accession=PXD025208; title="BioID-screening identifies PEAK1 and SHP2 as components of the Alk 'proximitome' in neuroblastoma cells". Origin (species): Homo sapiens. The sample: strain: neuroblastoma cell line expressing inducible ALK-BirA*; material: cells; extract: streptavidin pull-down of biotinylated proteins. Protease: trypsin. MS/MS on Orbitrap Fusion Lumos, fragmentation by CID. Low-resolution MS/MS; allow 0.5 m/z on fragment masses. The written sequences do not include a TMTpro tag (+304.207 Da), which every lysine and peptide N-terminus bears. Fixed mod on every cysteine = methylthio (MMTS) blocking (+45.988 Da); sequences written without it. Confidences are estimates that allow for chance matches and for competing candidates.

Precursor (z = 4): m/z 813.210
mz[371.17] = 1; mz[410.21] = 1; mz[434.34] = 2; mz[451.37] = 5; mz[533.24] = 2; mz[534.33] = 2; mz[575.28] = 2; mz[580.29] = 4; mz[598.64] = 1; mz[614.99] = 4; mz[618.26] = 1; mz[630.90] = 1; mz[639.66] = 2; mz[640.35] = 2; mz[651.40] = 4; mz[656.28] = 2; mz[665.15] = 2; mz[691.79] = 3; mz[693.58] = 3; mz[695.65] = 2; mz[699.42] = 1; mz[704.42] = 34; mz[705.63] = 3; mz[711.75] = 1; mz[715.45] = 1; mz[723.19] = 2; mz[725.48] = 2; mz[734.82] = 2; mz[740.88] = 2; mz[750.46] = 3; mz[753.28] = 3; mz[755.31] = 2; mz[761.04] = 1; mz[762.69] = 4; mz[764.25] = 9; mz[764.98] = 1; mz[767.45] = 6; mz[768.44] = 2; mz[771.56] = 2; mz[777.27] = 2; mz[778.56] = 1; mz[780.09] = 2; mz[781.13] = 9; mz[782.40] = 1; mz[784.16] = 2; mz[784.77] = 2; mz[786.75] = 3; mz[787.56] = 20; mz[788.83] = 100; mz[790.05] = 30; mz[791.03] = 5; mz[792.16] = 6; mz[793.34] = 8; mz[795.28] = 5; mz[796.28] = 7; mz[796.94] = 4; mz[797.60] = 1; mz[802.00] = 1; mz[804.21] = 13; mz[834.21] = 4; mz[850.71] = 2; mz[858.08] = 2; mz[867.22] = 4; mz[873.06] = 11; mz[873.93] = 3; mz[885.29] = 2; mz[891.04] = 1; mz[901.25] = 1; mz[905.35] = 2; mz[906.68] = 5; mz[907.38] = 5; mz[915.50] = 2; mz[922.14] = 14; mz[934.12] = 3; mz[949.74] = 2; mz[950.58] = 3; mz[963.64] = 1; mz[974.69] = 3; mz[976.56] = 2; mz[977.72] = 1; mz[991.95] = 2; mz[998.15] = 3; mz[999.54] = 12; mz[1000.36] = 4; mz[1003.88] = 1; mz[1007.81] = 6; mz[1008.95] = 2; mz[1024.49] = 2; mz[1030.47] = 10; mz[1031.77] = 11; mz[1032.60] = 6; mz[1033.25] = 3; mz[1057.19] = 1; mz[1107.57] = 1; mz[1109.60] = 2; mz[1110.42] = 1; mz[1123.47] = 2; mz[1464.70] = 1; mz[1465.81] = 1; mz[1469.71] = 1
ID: EVPSKEEPS(+79.97)PVKAEVAEK
Estimated confidence: 95%
Modifications: phosphorylation on S9 | Monoisotopic mass: 3248.8052 Da | Share of listed intensity explained: 42% | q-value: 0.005 | Taxon: Homo sapiens | Neutral mass: 3248.811 Da | Residues the ladder does not order: E1-V2, P3-E7, P8-K12, A13-E14
Annotated peaks: 451.37: y1, 533.24: b2, 580.29: y2, 651.40: y3, 704.42: b7²⁺, 750.46: y4, 781.13: y9-H2O²⁺, 787.56: b9-H3PO4²⁺, 788.83: parent-H3PO4⁴⁺, 873.06: y11-H3PO4²⁺, 922.14: y11²⁺, 950.58: y6